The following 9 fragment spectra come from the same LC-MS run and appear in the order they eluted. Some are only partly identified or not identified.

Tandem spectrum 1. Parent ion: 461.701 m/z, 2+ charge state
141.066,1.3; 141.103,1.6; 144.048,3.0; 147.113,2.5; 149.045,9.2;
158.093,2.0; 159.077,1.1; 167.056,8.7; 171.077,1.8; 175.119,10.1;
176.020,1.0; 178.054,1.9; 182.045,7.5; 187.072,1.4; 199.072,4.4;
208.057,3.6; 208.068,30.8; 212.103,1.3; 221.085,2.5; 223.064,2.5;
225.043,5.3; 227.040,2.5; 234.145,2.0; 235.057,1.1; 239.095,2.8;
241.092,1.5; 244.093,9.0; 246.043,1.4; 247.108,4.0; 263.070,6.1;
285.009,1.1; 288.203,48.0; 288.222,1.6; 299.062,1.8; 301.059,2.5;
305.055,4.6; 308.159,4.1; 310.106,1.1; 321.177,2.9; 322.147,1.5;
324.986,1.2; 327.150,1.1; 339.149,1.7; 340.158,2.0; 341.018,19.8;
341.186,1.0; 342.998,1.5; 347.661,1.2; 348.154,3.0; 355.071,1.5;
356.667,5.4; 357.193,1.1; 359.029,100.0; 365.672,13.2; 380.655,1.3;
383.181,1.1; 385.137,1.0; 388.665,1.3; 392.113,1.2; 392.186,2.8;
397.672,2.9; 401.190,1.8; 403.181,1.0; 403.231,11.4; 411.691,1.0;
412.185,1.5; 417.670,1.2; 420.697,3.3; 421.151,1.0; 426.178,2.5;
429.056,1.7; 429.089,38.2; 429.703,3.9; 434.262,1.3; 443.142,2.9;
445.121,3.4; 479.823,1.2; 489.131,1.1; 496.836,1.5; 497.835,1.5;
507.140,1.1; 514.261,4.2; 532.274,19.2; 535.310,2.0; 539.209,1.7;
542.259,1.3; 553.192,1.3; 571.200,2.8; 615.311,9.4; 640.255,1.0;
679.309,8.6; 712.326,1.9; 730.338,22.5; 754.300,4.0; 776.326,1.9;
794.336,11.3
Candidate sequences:
1) GADM[Oxidation]EDLR | 0.99
Theoretical neutral mass: 921.3862 Da; Matched intensity: 35%; Source protein: Apolipoprotein E (Apoe, P08226)
Assigned peaks:
y1 175.119
y2 288.203
y3 403.231
y4 532.274
y5 679.309
y5++ 340.158
y6 794.336
y6++ 397.672
b3 244.093
y1-NH3 158.093
y4-H2O 514.261
y5-CH4SO 615.311
y5-CH4SO++ 308.159
y6-CH4SO 730.338
y6-H2O 776.326
y6-CH4SO++ 365.672
y6-H2O++ 388.665
b6-CH4SO 571.200
parent-CH4SO++ 429.703
int DM[Oxidation]E 392.113
int DM[Oxidation]ED 507.140

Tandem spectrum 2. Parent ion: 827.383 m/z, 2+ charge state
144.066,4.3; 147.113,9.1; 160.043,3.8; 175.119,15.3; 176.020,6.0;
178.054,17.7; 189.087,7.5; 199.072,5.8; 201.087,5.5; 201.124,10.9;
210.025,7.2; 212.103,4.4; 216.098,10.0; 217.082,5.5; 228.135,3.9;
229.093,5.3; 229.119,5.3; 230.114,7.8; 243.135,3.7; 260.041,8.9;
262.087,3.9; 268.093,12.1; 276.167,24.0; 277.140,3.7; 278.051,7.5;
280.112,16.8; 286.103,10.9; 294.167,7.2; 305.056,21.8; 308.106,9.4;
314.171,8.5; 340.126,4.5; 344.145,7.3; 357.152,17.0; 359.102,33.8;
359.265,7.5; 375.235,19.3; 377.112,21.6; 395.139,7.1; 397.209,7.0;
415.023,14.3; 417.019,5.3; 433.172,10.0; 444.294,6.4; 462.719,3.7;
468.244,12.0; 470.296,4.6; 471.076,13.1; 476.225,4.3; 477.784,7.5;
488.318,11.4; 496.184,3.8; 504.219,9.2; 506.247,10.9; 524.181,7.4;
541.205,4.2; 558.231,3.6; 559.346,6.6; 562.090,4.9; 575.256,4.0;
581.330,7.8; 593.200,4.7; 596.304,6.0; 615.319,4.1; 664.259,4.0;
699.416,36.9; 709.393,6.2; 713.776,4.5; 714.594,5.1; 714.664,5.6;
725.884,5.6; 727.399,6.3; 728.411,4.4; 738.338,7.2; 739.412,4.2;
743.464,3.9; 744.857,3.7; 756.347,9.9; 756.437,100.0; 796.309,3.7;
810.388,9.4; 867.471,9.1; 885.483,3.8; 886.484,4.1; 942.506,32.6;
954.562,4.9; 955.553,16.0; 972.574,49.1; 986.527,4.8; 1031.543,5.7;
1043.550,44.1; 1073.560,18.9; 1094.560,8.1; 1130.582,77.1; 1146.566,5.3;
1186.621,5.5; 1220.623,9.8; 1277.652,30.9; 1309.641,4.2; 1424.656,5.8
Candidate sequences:
1) DTC[Carbamidomethyl]FSTE[Carbamidomethyl]GPNLVTR | 0.70
Assigned peaks:
y1 175.119
y2 276.167
y3 375.235
y4 488.318
y6 699.416
y7 756.437
y8 942.506
y9 1043.550
y10 1130.582
y11 1277.652
b2 217.082
b3 377.112
b4 524.181
y7-NH3 739.412
b2-H2O 199.072
b3-H2O 359.102
b5-H2O 593.200
a2 189.087
a4 496.184
int VT 201.124
int PN 212.103
int NL 228.135
int TC[Carbamidomethyl] 262.087
int C[Carbamidomethyl]F-CO 280.112
int C[Carbamidomethyl]F 308.106
int C[Carbamidomethyl]FS 395.139

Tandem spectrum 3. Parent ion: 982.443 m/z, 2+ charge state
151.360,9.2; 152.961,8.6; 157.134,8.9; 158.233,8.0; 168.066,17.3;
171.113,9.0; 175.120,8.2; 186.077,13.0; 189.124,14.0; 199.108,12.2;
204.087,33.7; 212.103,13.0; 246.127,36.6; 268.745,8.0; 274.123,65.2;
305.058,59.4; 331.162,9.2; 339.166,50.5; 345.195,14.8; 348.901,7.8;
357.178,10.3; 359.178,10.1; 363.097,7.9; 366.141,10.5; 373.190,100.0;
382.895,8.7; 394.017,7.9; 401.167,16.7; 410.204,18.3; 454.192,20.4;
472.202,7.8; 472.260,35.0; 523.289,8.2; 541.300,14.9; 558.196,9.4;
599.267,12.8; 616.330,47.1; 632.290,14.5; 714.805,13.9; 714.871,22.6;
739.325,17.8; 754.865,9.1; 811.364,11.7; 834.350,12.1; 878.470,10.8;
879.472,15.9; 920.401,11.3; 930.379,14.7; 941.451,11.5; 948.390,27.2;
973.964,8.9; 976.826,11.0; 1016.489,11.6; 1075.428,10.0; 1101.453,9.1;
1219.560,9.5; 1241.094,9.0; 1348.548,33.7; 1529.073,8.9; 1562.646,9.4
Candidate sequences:
1) C[Carbamidomethyl]LVVC[Carbamidomethyl]DSNPTSDPTGTALG | 0.90
Theoretical neutral mass: 1962.8663 Da; Matched intensity: 50%; Source protein: Cerebellin-1 (Cbln1, Q9R171)
Assigned peaks:
y2 189.124
y7 616.330
y11 1016.489
b2 274.123
b3 373.190
b4 472.260
b5 632.290
b7 834.350
b8 948.390
b12 1348.548
y2-H2O 171.113
b8-H2O 930.379
a2 246.127
a3 345.195
a8 920.401
int TGTA 331.162
int PTGT 357.178
int VVC[Carbamidomethyl] 359.178
int C[Carbamidomethyl]DS 363.097
int PTSD 401.167
int PTGTAL 541.300
int PTSDPT 599.267

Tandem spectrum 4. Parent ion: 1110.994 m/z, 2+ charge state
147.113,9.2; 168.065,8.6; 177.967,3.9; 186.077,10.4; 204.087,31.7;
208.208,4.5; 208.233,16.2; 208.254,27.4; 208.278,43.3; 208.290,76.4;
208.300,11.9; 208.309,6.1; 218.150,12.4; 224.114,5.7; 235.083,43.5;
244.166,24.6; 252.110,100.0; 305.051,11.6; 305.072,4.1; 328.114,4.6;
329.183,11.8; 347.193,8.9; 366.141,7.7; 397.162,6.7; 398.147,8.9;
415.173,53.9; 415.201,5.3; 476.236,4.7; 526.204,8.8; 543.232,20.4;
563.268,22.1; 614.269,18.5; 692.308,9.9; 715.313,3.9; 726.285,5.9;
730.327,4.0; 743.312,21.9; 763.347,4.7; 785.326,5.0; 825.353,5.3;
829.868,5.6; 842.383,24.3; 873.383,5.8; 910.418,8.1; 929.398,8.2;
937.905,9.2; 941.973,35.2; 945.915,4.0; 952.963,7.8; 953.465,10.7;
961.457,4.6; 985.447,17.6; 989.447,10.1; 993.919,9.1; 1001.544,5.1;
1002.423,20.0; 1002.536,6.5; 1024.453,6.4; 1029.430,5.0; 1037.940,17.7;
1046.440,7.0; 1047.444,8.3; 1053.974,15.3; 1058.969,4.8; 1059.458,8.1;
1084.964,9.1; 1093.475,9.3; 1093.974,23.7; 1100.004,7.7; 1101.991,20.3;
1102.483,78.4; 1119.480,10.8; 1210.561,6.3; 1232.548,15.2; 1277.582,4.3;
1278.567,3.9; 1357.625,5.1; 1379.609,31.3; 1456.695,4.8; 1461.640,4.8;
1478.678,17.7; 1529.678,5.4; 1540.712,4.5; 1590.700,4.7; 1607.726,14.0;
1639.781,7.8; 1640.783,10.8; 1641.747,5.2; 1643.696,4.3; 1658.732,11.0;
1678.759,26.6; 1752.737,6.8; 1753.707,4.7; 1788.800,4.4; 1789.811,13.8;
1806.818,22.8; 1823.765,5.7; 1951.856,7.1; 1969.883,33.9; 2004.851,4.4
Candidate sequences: not identified

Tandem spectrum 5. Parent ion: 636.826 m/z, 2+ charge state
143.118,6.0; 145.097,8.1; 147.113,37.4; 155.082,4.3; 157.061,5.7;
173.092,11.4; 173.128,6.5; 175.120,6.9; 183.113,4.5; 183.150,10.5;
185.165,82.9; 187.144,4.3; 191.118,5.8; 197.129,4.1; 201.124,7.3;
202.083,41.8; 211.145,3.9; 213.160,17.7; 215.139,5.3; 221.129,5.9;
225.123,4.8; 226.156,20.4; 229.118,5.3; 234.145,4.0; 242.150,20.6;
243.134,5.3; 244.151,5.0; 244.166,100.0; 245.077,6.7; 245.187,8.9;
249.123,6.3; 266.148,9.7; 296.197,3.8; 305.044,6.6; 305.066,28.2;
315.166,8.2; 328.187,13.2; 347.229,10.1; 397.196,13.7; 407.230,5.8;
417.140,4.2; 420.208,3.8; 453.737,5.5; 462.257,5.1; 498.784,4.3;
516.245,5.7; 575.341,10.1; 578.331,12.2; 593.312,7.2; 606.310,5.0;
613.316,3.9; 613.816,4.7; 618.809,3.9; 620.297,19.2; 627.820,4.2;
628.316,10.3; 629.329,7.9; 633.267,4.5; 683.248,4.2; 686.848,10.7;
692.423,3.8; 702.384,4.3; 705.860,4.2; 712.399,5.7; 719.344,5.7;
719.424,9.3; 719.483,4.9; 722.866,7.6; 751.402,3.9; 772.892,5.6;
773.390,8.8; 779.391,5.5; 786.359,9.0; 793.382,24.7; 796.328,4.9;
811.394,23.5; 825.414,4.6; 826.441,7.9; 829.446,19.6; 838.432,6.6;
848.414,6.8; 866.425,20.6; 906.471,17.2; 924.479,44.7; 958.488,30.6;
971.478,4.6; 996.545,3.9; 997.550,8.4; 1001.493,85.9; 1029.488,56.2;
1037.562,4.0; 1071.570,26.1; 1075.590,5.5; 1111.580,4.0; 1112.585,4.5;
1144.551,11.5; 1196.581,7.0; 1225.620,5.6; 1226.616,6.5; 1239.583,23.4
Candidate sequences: unidentified

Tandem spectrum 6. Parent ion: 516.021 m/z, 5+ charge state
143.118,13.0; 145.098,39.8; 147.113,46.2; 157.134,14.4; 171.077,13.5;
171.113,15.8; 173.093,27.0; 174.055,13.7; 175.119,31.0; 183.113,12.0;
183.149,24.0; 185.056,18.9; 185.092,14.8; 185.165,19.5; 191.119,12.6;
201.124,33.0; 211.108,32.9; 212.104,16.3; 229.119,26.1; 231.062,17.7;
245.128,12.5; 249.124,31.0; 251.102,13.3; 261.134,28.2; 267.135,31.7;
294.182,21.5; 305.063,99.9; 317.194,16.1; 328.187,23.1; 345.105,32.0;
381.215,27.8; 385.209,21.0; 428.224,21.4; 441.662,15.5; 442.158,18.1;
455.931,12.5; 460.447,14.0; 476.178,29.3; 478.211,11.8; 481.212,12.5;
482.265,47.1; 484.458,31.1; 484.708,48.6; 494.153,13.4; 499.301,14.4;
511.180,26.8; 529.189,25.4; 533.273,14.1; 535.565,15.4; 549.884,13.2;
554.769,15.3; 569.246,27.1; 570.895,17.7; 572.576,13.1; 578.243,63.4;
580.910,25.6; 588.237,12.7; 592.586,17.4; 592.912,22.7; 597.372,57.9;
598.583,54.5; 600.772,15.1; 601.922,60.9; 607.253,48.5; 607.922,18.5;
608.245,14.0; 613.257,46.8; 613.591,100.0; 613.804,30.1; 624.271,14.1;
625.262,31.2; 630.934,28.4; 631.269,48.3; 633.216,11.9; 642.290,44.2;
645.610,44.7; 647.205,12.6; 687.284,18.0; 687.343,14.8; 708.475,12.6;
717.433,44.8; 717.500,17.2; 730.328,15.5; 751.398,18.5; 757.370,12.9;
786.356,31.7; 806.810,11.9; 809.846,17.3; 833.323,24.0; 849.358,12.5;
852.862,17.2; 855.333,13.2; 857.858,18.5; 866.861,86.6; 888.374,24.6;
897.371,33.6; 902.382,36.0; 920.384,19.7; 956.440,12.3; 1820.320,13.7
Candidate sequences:
1) DDNPSLPPFERPEAEAMC[Carbamidomethyl]TSFK with a calcium ion in place of two protons (+37.947 Da) (unlocalised) | 0.90
Source protein: Albumin (Alb, P07724)
Assigned peaks:
y1 147.113
y2 294.182
y3 381.215
y4 482.265
y5 642.290
y14+++ 580.910
y15+++ 613.257
y16+++ 645.610
b2 231.062
b3 345.105
b4 442.158
b5 529.189
b15++ 866.861
b16++ 902.382
y5-NH3 625.262
y10-H2O++ 578.243
b5-H2O 511.180
b15-H2O++ 857.858
y15+++ 13C 613.591

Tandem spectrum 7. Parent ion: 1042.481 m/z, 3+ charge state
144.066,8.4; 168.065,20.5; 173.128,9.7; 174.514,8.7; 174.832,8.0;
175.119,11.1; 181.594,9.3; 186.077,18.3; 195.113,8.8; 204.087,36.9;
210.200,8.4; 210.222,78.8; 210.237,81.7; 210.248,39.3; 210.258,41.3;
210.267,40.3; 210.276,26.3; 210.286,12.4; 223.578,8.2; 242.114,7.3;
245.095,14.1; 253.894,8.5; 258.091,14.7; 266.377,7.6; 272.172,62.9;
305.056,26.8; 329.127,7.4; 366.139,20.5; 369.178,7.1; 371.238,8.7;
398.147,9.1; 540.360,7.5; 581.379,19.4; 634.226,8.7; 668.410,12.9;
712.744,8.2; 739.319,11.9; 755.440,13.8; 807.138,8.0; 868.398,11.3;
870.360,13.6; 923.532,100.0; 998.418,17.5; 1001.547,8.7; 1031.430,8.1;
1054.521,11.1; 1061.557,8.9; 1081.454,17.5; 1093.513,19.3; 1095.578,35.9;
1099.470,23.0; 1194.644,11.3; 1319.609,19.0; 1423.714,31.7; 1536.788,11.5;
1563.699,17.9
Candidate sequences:
1) SSHPC[Carbamidomethyl]GIMQTPC[Carbamidomethyl]AC[Carbamidomethyl]LGGDVGDPASSPLVPR via the M+2 peak | 0.99
Theoretical neutral mass: 3122.4042 Da; Matched intensity: 37%; Source protein: Adhesion G protein-coupled receptor B1 (Adgrb1, Q3UHD1)
Assigned peaks:
y1 175.119
y2 272.172
y3 371.238
y5 581.379
y6 668.410
y7 755.440
y9 923.532
y11 1095.578
y12 1194.644
y15 1423.714
y16 1536.788
b7 739.319
b8 870.360
b9 998.418
b10 1099.470
b10-H2O 1081.454
int PC[Carbamidomethyl]A 329.127
int VGDP 369.178

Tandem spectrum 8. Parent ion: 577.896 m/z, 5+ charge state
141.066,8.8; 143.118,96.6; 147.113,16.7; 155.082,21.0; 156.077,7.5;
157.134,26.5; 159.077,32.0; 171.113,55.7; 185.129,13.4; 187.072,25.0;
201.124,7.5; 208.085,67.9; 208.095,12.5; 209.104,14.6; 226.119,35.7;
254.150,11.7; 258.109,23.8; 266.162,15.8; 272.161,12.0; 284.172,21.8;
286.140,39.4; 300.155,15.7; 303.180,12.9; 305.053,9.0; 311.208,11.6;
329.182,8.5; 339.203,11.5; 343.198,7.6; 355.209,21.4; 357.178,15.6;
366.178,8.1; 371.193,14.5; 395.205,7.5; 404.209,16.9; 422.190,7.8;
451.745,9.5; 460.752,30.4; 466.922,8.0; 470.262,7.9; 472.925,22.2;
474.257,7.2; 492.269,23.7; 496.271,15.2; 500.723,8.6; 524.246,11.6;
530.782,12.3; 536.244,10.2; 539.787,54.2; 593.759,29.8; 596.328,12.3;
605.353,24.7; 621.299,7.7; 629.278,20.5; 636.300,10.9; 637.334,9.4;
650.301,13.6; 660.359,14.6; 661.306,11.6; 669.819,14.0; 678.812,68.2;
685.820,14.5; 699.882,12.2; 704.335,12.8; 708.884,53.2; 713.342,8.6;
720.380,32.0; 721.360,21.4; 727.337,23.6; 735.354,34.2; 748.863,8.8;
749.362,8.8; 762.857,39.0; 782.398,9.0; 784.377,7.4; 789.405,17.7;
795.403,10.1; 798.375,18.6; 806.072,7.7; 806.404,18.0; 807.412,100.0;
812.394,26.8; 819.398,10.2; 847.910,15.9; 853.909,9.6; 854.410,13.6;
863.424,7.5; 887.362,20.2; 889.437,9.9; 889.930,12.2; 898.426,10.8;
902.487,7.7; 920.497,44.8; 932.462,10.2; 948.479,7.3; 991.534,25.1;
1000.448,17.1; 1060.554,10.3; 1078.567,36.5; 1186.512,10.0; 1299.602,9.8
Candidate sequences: no reliable match

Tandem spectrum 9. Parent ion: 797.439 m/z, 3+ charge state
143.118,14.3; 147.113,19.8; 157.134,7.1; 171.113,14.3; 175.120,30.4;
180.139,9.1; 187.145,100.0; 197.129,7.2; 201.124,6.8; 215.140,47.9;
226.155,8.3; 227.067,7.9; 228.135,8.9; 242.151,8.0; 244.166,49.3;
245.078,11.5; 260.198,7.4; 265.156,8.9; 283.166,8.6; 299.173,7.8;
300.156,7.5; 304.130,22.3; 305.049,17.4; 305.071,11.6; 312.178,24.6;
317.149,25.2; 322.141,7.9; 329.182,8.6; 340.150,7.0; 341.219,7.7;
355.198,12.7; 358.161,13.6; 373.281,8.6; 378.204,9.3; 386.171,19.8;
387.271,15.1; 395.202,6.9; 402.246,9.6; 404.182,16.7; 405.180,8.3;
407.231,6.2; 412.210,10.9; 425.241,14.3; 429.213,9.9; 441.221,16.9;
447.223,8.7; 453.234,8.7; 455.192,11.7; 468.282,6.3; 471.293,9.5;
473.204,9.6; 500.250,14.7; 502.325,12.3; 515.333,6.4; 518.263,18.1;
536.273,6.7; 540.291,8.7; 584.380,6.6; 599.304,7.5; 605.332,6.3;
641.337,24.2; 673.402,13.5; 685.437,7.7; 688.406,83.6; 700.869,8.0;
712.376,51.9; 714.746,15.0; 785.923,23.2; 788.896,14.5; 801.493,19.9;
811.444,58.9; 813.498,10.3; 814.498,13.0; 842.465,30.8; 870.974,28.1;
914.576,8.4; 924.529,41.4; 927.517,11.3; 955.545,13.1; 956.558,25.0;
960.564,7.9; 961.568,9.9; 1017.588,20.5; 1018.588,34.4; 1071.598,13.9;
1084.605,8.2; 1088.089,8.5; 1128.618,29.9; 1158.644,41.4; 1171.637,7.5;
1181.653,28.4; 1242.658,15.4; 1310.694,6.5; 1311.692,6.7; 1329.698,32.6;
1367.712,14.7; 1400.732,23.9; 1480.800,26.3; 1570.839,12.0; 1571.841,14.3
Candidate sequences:
1) TIYSAIGIGLASNGFIVATVEHR via the M+1 peak | 0.99
Theoretical neutral mass: 2388.2801 Da; Matched intensity: 48%; Source protein: Platelet-activating factor acetylhydrolase (Pla2g7, Q60963)
Assigned peaks:
y1 175.120
y2 312.178
y3 441.221
y4 540.291
y5 641.337
y6 712.376
y7 811.444
y8 924.529
y9 1071.598
y10 1128.618
y11 1242.658
y12 1329.698
y13 1400.732
y13++ 700.869
y15 1570.839
y15++ 785.923
y16++ 842.465
y17++ 870.974
y18++ 927.517
y21++ 1088.089
b2 215.140
b3 378.204
b5 536.273
y12-H2O 1311.692
b2-H2O 197.129
b4-H2O 447.223
b5-H2O 518.263
a2 187.145
int IG-CO 143.118
int IG 171.113
int TV 201.124
int GIG 228.135
int AIG 242.151
int YSA-H2O 304.130
int YSA 322.141
int SAIG 329.182
int IGIG 341.219
y15 13C 1571.841

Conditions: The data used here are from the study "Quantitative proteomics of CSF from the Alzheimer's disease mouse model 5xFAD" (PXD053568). Sample from Mus musculus. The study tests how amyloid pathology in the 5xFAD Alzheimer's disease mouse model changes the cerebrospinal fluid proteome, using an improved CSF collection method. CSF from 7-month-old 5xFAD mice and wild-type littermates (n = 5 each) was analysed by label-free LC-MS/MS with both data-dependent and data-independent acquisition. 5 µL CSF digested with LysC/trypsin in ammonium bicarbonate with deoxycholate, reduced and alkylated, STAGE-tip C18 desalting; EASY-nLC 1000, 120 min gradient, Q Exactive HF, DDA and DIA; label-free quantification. Conditions of this sample: material: cerebrospinal fluid. Proteins were subjected to digestion with trypsin. The instrument in this experiment was Q Exactive HF; ions were fragmented by HCD.